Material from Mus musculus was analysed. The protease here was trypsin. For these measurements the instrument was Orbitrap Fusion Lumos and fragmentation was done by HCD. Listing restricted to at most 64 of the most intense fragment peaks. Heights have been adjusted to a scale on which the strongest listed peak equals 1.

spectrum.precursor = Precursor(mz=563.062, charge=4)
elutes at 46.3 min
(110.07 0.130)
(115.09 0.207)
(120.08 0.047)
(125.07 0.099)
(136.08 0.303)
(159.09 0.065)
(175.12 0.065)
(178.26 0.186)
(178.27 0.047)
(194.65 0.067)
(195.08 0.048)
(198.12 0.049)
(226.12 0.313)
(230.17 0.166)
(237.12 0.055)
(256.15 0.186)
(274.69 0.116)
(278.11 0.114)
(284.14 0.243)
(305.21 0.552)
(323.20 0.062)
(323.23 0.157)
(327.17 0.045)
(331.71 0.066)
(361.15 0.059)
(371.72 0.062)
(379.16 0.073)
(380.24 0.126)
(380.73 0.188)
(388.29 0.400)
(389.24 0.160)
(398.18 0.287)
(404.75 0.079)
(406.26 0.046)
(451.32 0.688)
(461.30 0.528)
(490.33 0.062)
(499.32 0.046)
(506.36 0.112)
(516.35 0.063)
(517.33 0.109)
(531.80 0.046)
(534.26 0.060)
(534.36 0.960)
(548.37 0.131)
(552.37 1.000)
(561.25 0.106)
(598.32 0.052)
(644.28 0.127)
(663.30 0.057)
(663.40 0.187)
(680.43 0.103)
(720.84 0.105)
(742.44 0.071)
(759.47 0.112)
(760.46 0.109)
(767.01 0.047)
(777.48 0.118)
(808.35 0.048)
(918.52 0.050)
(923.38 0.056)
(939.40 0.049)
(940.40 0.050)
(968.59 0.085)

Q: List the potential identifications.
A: TK[TMTpro]PWNYTYNPQTK[TMTpro]
Conf.: 99%

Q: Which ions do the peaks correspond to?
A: Imm-Y (136.08) | Imm-W (159.09) | int. PQ-CO (198.12) | int. PQ (226.12) | int. PW-CO (256.15) | int. NY (278.11) | int. PW (284.14) | intact tag (305.21) | int. PQT (327.17) | y(3)-H2O++ (331.71) | int. NYT-H2O (361.15) | int. NYT (379.16) | y(4)-H2O++ (380.24) | y(4)-NH3++ (380.73) | y(4)++ (389.24) | int. PWN (398.18) | y(1)+ (451.32) | a(2)+ (506.36) | b(2)-H2O+ (516.35) | b(2)-NH3+ (517.33) | b(2)+ (534.36) | y(2)+ (552.37) | int. PWNY (561.25) | b(7)++ (598.32) | y(3)-NH3+ (663.40) | y(3)+ (680.43) | y(4)-H2O+ (759.47) | y(4)-NH3+ (760.46) | y(4)+ (777.48)

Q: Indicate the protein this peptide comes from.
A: Glycogenin-1 (Gyg1, Q9R062), residues 217 to 229.

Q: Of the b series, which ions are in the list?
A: b2 and b7.

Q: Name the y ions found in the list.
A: y1, y2, y3 and y4.